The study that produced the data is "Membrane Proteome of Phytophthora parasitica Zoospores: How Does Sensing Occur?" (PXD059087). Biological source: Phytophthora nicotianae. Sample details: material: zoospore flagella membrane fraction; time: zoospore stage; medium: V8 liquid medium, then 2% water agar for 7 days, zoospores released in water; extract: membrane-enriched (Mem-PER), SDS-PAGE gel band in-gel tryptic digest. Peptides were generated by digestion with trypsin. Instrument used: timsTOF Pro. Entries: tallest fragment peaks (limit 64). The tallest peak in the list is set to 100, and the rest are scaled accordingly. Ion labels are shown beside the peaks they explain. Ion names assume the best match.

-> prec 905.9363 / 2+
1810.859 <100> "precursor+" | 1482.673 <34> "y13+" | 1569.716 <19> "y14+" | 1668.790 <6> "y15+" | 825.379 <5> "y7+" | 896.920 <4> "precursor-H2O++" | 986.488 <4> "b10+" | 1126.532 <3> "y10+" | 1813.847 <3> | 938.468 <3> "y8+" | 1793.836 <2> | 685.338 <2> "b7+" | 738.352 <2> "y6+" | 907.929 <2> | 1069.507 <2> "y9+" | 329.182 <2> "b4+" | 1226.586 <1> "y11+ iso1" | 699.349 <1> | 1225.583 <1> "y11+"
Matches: {"AAVSPC(+57.02)VGMISSC(+71.04)QTTK": "more likely than not, 70%"}
Measured neutral mass: 1809.858 Da